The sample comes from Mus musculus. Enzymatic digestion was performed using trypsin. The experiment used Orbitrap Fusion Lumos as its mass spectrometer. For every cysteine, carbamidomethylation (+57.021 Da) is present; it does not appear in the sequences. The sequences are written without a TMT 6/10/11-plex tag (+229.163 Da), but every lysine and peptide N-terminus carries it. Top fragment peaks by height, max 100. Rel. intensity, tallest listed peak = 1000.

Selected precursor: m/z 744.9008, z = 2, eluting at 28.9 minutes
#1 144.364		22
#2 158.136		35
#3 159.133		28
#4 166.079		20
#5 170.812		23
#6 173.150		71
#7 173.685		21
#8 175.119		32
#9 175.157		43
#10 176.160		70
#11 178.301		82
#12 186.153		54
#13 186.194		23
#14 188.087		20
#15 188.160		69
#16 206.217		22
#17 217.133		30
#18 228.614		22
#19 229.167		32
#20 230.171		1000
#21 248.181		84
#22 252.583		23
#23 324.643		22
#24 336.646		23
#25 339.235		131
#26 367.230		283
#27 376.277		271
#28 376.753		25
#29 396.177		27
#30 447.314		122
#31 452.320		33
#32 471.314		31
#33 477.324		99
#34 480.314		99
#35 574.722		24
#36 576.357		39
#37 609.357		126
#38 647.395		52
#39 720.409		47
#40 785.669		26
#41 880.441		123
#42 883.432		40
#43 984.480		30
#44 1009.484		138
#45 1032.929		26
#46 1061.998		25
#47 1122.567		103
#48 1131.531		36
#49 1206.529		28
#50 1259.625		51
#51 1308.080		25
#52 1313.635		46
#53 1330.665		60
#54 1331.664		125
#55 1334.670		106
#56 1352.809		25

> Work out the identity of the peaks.
- y1 +K, 376.277
- y2 +T, 477.324
- y4 +NE, 720.409
- y5 +C, 880.441
- y6 +E, 1009.484
- y7 +L, 1122.567
- b1 +H, 367.230
- b2 +L, 480.314
- b3 +E, 609.357
- b5 +CN, 883.432
- a1, 339.235
- a2, 452.320
- tag ion, 230.171

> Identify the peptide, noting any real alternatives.
HLECNETK
Conf.: confident, 99%

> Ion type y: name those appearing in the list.
y1, y2, y4, y5, y6 and y7.

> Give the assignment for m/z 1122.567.
For m/z 1122.567, the assignment is y7: the last 7 residues (LECNETK), charge 1+.